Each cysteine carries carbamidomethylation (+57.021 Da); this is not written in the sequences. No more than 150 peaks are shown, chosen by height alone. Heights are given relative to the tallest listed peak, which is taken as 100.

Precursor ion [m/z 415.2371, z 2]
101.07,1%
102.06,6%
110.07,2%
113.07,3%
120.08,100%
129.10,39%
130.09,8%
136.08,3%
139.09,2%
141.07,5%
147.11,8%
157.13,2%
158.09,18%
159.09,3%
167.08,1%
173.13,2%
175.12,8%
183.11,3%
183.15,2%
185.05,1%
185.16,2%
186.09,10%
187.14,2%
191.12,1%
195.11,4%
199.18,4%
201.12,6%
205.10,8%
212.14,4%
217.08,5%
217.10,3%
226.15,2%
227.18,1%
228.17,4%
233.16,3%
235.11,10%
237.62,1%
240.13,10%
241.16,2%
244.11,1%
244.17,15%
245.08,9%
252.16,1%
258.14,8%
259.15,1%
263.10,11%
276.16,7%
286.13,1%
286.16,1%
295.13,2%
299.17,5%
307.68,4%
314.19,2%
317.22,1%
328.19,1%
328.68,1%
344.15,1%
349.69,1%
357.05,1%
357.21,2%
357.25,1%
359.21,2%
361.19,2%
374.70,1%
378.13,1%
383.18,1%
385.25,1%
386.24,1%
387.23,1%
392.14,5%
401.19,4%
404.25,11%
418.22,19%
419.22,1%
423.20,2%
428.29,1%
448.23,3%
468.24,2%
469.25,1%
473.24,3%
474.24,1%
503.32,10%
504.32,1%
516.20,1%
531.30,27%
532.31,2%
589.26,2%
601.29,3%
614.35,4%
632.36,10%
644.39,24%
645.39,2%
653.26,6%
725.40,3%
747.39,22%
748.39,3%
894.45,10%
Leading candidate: NALLGWR (fair)
Measured neutral mass: 828.460 Da
Ion assignments: a2 (158.09), W immonium (159.09), y1 (175.12), b2 (186.09), b3 (299.17), y5-NH3^2+ (314.19), y3-NH3 (401.19), y3 (418.22), y3 isotope (419.22), y4 (531.30), y4 isotope (532.31), y5 (644.39), y5 isotope (645.39)
Probably co-isolated: M[Oxidation]KFDDLFDEVKEK/4 at m/z 415.70, with y1 (147.11), y3 (404.25), b3 (423.20), y4 (503.32), y5 (632.36), b5 (653.26), y6 (747.39), y7 (894.45)

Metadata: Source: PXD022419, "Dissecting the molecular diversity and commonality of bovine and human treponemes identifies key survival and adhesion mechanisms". Conditions of this sample: material: cell pellet. The proteins underwent trypsin digestion. The peptides were measured on Q Exactive.